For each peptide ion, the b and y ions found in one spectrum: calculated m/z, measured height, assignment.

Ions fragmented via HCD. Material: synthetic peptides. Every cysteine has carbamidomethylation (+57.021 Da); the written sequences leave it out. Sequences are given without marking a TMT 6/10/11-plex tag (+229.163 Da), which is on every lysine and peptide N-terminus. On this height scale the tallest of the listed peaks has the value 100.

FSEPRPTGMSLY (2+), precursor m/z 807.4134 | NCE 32
1) 1021.514,100% y(9)+
2) 593.313,64% b(3)+
3) 716.876,22% b(11)++
4) 660.334,21% b(10)++
5) 1237.588,20% y(11)+
6) 377.239,14% b(1)+
7) 464.271,11% b(2)+
8) 768.360,9% y(7)+
9) 182.081,5% y(1)+
10) 616.818,5% b(9)++
11) 846.467,5% b(5)+
12) 295.165,4% y(2)+
13) 1319.661,4% b(10)+
14) 1150.556,3% y(10)+
15) 551.298,2% b(8)++
16) 690.366,2% b(4)+
17) 1232.630,2% b(9)+
18) 522.787,1% b(7)++

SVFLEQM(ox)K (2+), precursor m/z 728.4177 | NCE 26
1) 416.271,100% b(2)+
2) 805.466,84% b(5)+
3) 563.339,80% b(3)+
4) 676.423,74% b(4)+
5) 317.202,65% b(1)+
6) 651.370,61% y(3)+
7) 1040.565,55% y(6)+
8) 376.276,49% y(1)+
9) 780.412,49% y(4)+
10) 933.524,40% b(6)+
11) 893.496,39% y(5)+
12) 1139.633,26% y(7)+
13) 523.311,21% y(2)+
14) 1080.560,15% b(7)+
15) 570.320,4% y(7)++
16) 447.252,2% y(5)++

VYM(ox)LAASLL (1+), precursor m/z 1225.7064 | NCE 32
1) 329.239,100% b(1)+
2) 492.302,92% b(2)+
3) 823.459,92% b(5)+
4) 639.337,73% b(3)+
5) 894.496,70% b(6)+
6) 752.421,67% b(4)+
7) 981.528,60% b(7)+
8) 1094.612,16% b(8)+
9) 245.186,2% y(2)+

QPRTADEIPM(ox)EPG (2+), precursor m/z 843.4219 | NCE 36
1) 1027.537,100% b(7)+
2) 173.092,86% y(2)+
3) 514.272,61% b(7)++
4) 449.751,60% b(6)++
5) 898.494,55% b(6)+
6) 1140.621,52% b(8)+
7) 570.814,45% b(8)++
8) 619.341,43% b(9)++
9) 692.858,29% b(10)++
10) 358.229,22% b(1)+
11) 757.380,22% b(11)++
12) 546.223,20% y(5)+
13) 302.135,5% y(3)+
14) 611.383,4% b(3)+
15) 1513.752,4% b(11)+
16) 449.170,2% y(4)+
17) 712.430,2% b(4)+
18) 1328.615,2% y(12)+
19) 1384.709,2% b(10)+

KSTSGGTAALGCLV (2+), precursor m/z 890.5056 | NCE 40
1) 574.837,100% b(8)++
2) 610.356,89% b(9)++
3) 539.319,67% b(7)++
4) 666.898,14% b(10)++
5) 695.409,11% b(11)++
6) 1148.668,11% b(8)+
7) 587.428,10% b(1)+
8) 1219.705,10% b(9)+
9) 231.170,7% y(2)+
10) 1077.630,7% b(7)+
11) 976.583,4% b(6)+
12) 674.460,3% b(2)+
13) 862.540,2% b(4)+
14) 919.561,2% b(5)+
15) 1332.789,2% b(10)+
16) 1389.810,2% b(11)+
17) 391.201,1% y(3)+

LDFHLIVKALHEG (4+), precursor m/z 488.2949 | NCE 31
1) 458.281,100% b(2)+
2) 499.318,78% b(9)+++
3) 605.350,72% b(3)+
4) 371.708,58% b(4)++
5) 604.882,51% y(9)++
6) 548.340,45% y(8)++
7) 498.299,42% y(11)+++
8) 428.250,34% b(5)++
9) 537.013,26% b(10)+++
10) 342.141,23% y(3)+
11) 475.639,21% b(8)+++
12) 491.798,18% y(7)++
13) 449.277,16% y(10)+++
14) 742.409,16% b(4)+
15) 582.699,14% b(11)+++
16) 805.016,14% b(10)++
17) 484.792,13% b(6)++
18) 442.264,6% y(6)++
19) 748.474,6% b(9)++
20) 205.082,5% y(2)+
21) 534.326,4% b(7)++
22) 343.254,3% b(1)+
23) 526.262,3% y(5)+
24) 673.411,3% y(10)++
25) 712.955,3% b(8)++
26) 455.225,2% y(4)+
27) 883.520,2% y(6)+
28) 982.588,2% y(7)+
29) 855.493,1% b(5)+